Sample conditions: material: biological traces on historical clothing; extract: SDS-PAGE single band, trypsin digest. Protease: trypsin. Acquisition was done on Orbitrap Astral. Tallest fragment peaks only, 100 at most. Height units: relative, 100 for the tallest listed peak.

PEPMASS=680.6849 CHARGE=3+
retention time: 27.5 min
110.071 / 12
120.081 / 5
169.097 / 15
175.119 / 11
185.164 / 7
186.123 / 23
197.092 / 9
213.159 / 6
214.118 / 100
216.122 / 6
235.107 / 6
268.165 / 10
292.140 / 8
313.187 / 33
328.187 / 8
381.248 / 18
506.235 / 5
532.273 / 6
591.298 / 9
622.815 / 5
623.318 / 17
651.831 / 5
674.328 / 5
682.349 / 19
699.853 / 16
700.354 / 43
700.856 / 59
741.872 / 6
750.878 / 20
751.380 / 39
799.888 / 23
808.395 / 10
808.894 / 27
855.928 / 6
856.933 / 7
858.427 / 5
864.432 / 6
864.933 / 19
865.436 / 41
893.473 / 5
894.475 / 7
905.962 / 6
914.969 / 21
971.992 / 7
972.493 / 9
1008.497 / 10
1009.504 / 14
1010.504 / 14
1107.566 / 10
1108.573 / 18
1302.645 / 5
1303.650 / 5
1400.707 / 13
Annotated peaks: imm. H at 110.071, imm. F at 120.081, y1 at 175.119, a2 at 186.123, b2-17 at 197.092, b2 at 214.118, internal PGH at 292.140, b3 at 313.187, internal VID at 328.187, internal PGHVD at 506.235, y4 at 532.273, y10^2+ at 622.815, y12^2+ at 699.853, y15^2+ at 864.432, y7 at 893.473, y8 at 1008.497, y9 at 1107.566
Putative IDs: {"VNVIDTPGHVDFTIEVER": "99%"}
Modifications: none
Formula: C90H142N24O30
Monoisotopic mass: 2039.0324 Da
Backbone bonds with an ion: 9 of 17
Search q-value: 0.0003
Precursor neutral mass: 2039.033 Da
Stretches of unproven order: V1-N2, I4-T6, P7-G8, F12-I14, E15-E17